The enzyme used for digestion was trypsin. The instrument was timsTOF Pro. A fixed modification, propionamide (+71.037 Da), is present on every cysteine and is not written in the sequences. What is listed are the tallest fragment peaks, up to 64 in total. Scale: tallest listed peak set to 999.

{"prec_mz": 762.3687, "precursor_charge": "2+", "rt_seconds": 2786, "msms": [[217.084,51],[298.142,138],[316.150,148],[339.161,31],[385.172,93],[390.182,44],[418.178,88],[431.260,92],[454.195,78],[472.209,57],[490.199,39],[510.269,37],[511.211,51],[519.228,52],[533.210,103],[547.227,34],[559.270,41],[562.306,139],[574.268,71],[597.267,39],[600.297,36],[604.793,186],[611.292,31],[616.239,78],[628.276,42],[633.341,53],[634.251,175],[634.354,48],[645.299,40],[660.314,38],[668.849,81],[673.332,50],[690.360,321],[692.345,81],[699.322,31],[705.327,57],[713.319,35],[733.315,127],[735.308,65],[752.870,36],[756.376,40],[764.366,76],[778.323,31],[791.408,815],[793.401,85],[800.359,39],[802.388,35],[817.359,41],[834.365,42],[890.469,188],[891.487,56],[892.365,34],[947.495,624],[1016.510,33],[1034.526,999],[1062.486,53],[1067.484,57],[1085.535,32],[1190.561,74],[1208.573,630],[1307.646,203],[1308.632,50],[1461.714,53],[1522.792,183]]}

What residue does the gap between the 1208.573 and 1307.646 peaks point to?
The match is valine (V): gap 99.073, residue mass 99.068.

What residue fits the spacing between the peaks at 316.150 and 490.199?
For a gap of 174.049, the match is cysteine (C) with propionamide, with residue mass 174.046.

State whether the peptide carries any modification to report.
No modification to report.

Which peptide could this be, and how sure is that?
DTVCSGVTGAMNVAK, 0.99

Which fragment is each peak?
b2 217.084, b3-H2O 298.142, b3 316.150, internal-VCSG 418.178, y4 431.260, b4 490.199, y5 562.306, y12 2+ 604.793, b6-H2O 616.239, y6 633.341, b6 634.251, y7-NH3 673.332, y7 690.360, a7 705.327, b7 733.315, y8 791.408, b8 834.365, y9 890.469, y10 947.495, y11-H2O 1016.510, y11 1034.526, y12-H2O 1190.561, y12 1208.573, y13 1307.646

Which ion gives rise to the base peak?
The signal at m/z 1034.526 is annotated y11: the last 11 residues (SGVTGAMNVAK), charge 1+.

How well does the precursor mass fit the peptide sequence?
The calculated m/z equals 762.3633; accordingly, the error equals +7.1 ppm.

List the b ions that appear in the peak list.
b2, b3, b4, b6, b7 and b8.

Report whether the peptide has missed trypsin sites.
It has none.